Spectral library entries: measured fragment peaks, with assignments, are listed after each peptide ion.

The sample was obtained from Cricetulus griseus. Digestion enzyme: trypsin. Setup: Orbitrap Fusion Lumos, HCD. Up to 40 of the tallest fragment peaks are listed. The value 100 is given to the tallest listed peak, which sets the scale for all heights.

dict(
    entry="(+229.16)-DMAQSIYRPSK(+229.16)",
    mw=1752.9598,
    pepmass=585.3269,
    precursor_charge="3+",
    moz=np.array([136.076, 175.119, 178.260, 230.170, 248.181, 303.145, 345.198, 372.681, 376.276, 457.297, 463.307, 476.237, 547.275, 560.361, 597.810, 639.871, 675.333, 698.858, 699.435, 705.392, 727.426, 744.354, 762.365, 762.905, 789.914, 790.414, 791.417, 798.424, 798.925, 799.425, 800.428, 857.438, 862.498, 875.448, 1038.511, 1437.713, 1439.715, 1441.714, 1443.733, 1445.727]),
    RelativeIntensity=np.array([23, 10, 14, 93, 35, 10, 27, 10, 34, 14, 19, 19, 31, 100, 20, 10, 34, 33, 20, 43, 10, 22, 57, 21, 9, 11, 12, 53, 58, 68, 98, 11, 21, 22, 12, 17, 16, 18, 13, 29]),
    assignment=["imm Y", "", "", "whole tag", "", "", "b1", "", "y1", "", "y2", "b2", "b3", "y3", "b8^2", "y9^2", "b4", "", "y4-NH3", "y10^2", "", "b5-H2O", "b5", "", "", "", "", "", "", "", "", "b6-H2O", "y5-NH3", "b6", "b7", "", "", "", "", ""]
)
Confidence in the match: very strong, 99%

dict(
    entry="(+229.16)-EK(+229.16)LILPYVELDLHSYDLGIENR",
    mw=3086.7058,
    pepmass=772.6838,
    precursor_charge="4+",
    moz=np.array([175.119, 178.262, 225.098, 229.119, 230.170, 233.129, 251.151, 261.124, 272.136, 289.162, 358.740, 360.193, 401.284, 415.281, 457.826, 471.823, 489.235, 514.368, 528.366, 576.892, 588.311, 593.287, 602.292, 644.427, 658.424, 693.961, 701.395, 707.958, 717.346, 757.951, 816.422, 829.555, 886.535, 942.640, 979.485, 1055.723, 1066.517, 1203.575, 1316.660, 1431.685]),
    RelativeIntensity=np.array([10, 9, 8, 8, 14, 13, 13, 16, 6, 23, 7, 9, 16, 34, 22, 63, 10, 9, 100, 16, 17, 9, 10, 19, 68, 7, 58, 33, 11, 11, 20, 12, 51, 25, 35, 37, 87, 25, 8, 7]),
    assignment=["y1", "", "internal HS", "internal VE", "whole tag", "internal PY-CO", "internal LH", "internal PY", "y2-NH3", "y2", "b2^2", "internal PYV", "", "b3^2", "", "b4^2", "internal PYVE", "", "b5^2", "b6^2", "y5", "y10-H2O^2", "y10^2", "", "b7^2", "", "y6", "b8^2", "internal PYVELD", "", "y7", "b3", "b11^2", "b4", "y8", "b5", "y9", "y10", "y11", "y12"]
)
Confidence in the match: very strong, 98%

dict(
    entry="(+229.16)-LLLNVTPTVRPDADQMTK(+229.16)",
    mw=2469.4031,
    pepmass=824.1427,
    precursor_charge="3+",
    moz=np.array([120.081, 173.150, 175.119, 175.156, 178.258, 178.264, 186.153, 188.160, 199.108, 230.170, 248.181, 315.260, 343.255, 376.277, 428.344, 437.251, 456.339, 477.325, 569.424, 608.365, 683.467, 719.399, 736.425, 754.541, 774.971, 782.536, 794.424, 851.451, 868.003, 883.584, 922.490, 947.514, 951.504, 1008.048, 1064.590, 1134.571, 1157.151, 1394.818, 1580.887, 1587.843]),
    RelativeIntensity=np.array([5, 5, 6, 3, 8, 8, 5, 7, 3, 100, 39, 18, 35, 26, 6, 4, 26, 9, 15, 5, 25, 3, 15, 5, 6, 12, 3, 4, 8, 11, 12, 4, 4, 5, 4, 14, 6, 4, 4, 4]),
    assignment=["", "", "", "", "", "", "", "", "internal TP", "whole tag", "", "a1", "b1", "y1", "a2", "", "b2", "y2", "b3", "y3", "b4", "y4-NH3", "y4", "a5", "b12^2", "b5", "y12^2", "y5", "b14^2", "b6", "y6", "", "y15^2", "y16^2", "y17^2", "y8", "", "", "", "y12"]
)
Confidence in the match: very strong, 99%

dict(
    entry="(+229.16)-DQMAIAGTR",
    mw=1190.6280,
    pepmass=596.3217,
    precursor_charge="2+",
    moz=np.array([158.092, 175.119, 178.258, 178.264, 190.053, 230.170, 230.178, 248.181, 259.140, 273.212, 286.009, 316.162, 345.198, 376.276, 404.225, 452.225, 458.236, 473.255, 482.329, 496.326, 517.309, 532.851, 576.300, 579.280, 583.312, 588.346, 604.296, 647.339, 675.333, 719.386, 760.423, 788.417, 847.445, 859.455, 916.475, 962.473, 1033.506, 1034.511, 1036.519, 1036.702]),
    RelativeIntensity=np.array([13, 67, 78, 79, 31, 97, 10, 100, 14, 20, 14, 18, 35, 19, 12, 12, 13, 27, 14, 15, 11, 15, 10, 10, 10, 13, 54, 12, 84, 17, 17, 63, 67, 27, 26, 27, 20, 75, 59, 16]),
    assignment=["y1-NH3", "y1", "", "", "", "whole tag", "", "", "y2-NH3", "", "", "y3-NH3", "b1", "", "y4", "", "", "b2", "", "", "y5", "", "a3", "", "", "y6", "b3", "a4", "b4", "y7", "a5", "b5", "y8", "b6", "b7", "", "", "", "", ""]
)
Confidence in the match: very strong, 99%

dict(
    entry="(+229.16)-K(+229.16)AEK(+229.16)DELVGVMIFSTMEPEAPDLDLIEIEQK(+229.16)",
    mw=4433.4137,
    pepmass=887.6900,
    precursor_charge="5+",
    moz=np.array([120.081, 178.260, 213.087, 227.103, 230.170, 248.181, 298.140, 376.276, 441.198, 504.335, 553.342, 586.364, 630.045, 633.377, 634.340, 667.739, 694.922, 716.762, 738.330, 739.769, 746.460, 751.464, 800.998, 807.493, 829.509, 860.467, 865.045, 875.503, 879.042, 944.061, 944.563, 974.501, 988.587, 1001.105, 1074.640, 1109.149, 1159.674, 1160.577, 1298.720, 1541.862]),
    RelativeIntensity=np.array([23, 48, 15, 27, 42, 14, 20, 60, 40, 36, 20, 49, 71, 49, 17, 30, 11, 13, 12, 20, 33, 13, 23, 16, 34, 11, 12, 44, 69, 14, 100, 12, 19, 51, 19, 15, 18, 13, 20, 13]),
    assignment=["imm F", "", "internal PD", "internal EP", "whole tag", "", "internal PEA", "y1", "internal PDLD", "y2", "b9^3", "b10^3", "b11^3", "y3", "", "b12^3", "b6^2", "b13^3", "", "", "y4", "b7^2", "b8^2", "", "b9^2", "", "", "y5", "b10^2", "", "b11^2", "", "y6", "b12^2", "b13^2", "b14-H2O^2", "b15-H2O^2", "", "b17^2", "y11"]
)
Confidence in the match: very strong, 99%